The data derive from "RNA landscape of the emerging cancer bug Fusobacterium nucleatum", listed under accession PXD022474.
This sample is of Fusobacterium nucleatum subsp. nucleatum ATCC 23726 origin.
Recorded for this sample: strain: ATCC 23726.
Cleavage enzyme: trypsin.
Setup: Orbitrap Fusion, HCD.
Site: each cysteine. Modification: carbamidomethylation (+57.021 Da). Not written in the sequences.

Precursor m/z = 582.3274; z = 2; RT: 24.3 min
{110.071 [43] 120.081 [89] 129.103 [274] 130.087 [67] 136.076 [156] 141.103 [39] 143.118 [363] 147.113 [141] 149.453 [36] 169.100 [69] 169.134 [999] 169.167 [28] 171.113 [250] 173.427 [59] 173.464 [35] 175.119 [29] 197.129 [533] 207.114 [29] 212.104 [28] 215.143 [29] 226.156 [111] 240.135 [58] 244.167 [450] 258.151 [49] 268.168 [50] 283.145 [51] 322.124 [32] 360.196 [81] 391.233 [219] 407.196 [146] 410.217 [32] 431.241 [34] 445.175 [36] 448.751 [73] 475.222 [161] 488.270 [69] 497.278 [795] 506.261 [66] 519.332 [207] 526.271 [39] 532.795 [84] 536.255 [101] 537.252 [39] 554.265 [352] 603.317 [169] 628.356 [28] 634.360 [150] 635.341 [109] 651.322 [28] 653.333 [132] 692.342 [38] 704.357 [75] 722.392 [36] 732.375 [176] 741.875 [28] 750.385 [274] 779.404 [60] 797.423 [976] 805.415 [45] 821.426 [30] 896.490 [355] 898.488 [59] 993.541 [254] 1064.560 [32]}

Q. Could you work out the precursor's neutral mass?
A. 1162.640 Da; that is (m/z − 1.00728) times 2.

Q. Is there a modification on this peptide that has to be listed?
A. No, none.

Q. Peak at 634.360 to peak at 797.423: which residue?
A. gap=163.063; residue=tyrosine (Y); residue mass=163.063

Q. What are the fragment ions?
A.
147.113,y1+ +K
244.167,y2+ +P
391.233,y3+ +F
519.332,y4+ +K
634.360,y5+ +D
797.423,y6+ +Y
896.490,y7+ +V
448.751,y7++
993.541,y8+ +P
497.278,y8++
532.795,y9++ +A
171.113,b2+ +VA
268.168,b3+ +P
129.103,y1-H2O+
130.087,y1-NH3+
226.156,y2-H2O+
779.404,y6-H2O+
488.270,y8-H2O++
143.118,a2+
141.103,int AP-CO
169.100,int AP
169.134,int PV-CO
197.129,int PV
360.196,int PVY
407.196,int YDK
475.222,int PVYD
506.261,int VYDK
554.265,int YDKF
603.317,int PVYDK
750.385,int PVYDKF
120.081,imm. F
136.076,imm. Y

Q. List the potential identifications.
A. {"VAPVYDKFPK": "99%"}